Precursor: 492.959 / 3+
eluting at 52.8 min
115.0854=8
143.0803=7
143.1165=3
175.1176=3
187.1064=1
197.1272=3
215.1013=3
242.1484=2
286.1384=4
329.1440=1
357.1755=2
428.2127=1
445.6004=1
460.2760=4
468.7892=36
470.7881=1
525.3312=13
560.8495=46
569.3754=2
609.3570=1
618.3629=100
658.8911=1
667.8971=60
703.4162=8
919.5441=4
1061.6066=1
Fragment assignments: 618.3629 (y11 2+); 667.8971 (y12 2+); 560.8495 (y10 2+); 468.7892 (y8 2+); 525.3312 (y9 2+); 703.4162 (y13 2+); 115.0854 (a2); 143.0803 (b2); 286.1384 (AVD internal); 460.2760 (y8-NH3 2+); 919.5441 (y8-NH3); 215.1013 (VD internal); 175.1176 (y1); 569.3754 (y5); 242.1484 (b3); 357.1755 (b4); 187.1064 (VD-CO internal); 658.8911 (y12-H2O 2+); 609.3570 (y11-H2O 2+); 428.2127 (b5); 445.6004 (y12 3+)
Shortlist: {"AAVDALPNRPAILR": "99%"}
PTMs: none | Formula: C65H113N21O18 | Monoisotopic mass: 1475.8572 Da | Backbone bonds with an ion: 8 of 13 | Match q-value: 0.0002 | Neutral mass: 1475.855 Da

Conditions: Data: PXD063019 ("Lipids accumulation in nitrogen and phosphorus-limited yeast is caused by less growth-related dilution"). Species in the dataset: Yarrowia lipolytica and Rhodotorula toruloides. Experimental condition: strain: IFO0880; material: cells; method: label-free data-dependent acquisition, Orbitrap Fusion Lumos. Proteins were proteolysed with trypsin. Peptide fragmentation: HCD.